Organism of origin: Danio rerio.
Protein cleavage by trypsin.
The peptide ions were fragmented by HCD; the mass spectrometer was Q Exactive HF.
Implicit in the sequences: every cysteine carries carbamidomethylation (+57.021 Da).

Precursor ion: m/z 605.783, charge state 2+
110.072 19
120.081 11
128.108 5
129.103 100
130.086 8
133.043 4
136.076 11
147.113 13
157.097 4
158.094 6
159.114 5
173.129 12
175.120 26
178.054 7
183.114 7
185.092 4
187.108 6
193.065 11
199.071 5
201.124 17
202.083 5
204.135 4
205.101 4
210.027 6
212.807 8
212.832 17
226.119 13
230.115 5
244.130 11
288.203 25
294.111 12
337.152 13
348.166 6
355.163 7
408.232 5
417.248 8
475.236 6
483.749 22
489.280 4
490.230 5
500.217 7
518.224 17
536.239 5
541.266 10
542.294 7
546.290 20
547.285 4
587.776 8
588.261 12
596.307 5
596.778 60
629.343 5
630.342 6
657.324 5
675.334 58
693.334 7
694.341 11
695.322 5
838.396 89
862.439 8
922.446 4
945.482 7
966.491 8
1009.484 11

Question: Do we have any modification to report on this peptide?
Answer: No modifications to list.

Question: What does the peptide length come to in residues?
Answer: A total of 9 residues.

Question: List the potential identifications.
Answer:
- EDKYEEEIR (confidence 0.99)

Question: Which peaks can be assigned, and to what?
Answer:
175.120: y1
288.203: y2
417.248: y3
546.290: y4
675.334: y5
838.396: y6
966.491: y7
483.749: y7^2
541.266: y8^2
536.239: b4
158.094: y1-17
657.324: y5-18
475.236: y7-17^2
355.163: b3-18
518.224: b4-18
596.778: precursor-18^2
244.130: DK internal
136.076: immonium Y

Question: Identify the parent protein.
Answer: Tropomyosin 2 (beta) (tpm2, A0A0R4IM99), residues 218 to 226.

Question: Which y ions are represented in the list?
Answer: y1, y2, y3, y4, y5, y6, y7 and y8.

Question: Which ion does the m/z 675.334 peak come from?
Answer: That peak, m/z 675.334, is y5: the last 5 residues (EEEIR), charge 1+.

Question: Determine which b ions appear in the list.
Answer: b4.